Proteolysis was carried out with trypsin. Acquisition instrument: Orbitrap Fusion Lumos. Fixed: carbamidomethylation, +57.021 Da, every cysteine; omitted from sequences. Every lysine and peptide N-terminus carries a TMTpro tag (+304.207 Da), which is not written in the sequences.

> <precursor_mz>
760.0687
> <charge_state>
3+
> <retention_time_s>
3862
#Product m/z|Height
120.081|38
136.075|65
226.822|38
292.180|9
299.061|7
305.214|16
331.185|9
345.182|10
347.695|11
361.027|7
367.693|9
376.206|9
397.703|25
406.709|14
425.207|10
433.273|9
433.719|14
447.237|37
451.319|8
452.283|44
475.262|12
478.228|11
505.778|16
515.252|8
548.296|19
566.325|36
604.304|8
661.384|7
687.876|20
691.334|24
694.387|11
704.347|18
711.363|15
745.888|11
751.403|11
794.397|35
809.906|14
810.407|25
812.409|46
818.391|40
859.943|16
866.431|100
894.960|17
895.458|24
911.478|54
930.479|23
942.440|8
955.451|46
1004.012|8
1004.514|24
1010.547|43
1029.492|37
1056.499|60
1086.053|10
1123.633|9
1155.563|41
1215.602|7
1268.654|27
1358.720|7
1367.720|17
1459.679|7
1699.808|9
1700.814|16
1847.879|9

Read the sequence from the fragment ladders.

The precursor m/z of 760.0687 at charge 3+ translates to a neutral mass of 2277.184 Da.

y series | from C-terminus | start H2O + H+ (19.018):
y(n) 704.347: +685.329 = residues left unassigned
y(n) 818.391: +114.044 = N
y(n) 955.451: +137.060 = H
y(n) 1056.499: +101.048 = T
y(n) 1155.563: +99.064 = V
y(n) 1268.654: +113.091 = L/I
y(n) 1367.720: +99.066 = V
From: last y ion; to: whole peptide (MH+); difference: 910.47 = residues left unassigned

b ions read from the N-terminal end; the starting point is a proton (1.007):
b1 433.273: +432.266 = Q with the terminal +304.21
b2 548.296: +115.023 = D
b3 711.363: +163.067 = Y
b4 812.409: +101.046 = T
b5 911.478: +99.069 = V
b6 1010.547: +99.069 = V
b7 1123.633: +113.086 = L/I

The steps fix QDYTVVLVTHN<gap 685.329>, where a mass stands for residues that they leave open. L is written for L/I.

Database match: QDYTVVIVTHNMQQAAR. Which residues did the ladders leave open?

Gap 685.329 -> MQQAAR (685.333)
Whole peptide: calculated 2277.186 Da, measured 2277.184.

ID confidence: almost certain
Assigned peaks: 136.075 is immonium Y, 305.214 is whole tag, 433.273 is b1, 478.228 is y8++, 548.296 is b2, 704.347 is y6, 711.363 is b3, 794.397 is b4-H2O, 812.409 is b4, 818.391 is y7, 911.478 is b5, 955.451 is y8, 1010.547 is b6, 1056.499 is y9, 1123.633 is b7, 1155.563 is y10, 1268.654 is y11, 1367.720 is y12
Further peaks fit a co-eluting peptide: FNQGDYFAAVEDKNHSENVSR [z=4] - 475.262 is y4, 566.325 is b2, 604.304 is y5, 691.334 is y6, 694.387 is b3, 751.403 is b4, 866.431 is b5, 942.440 is y8, 1029.492 is b6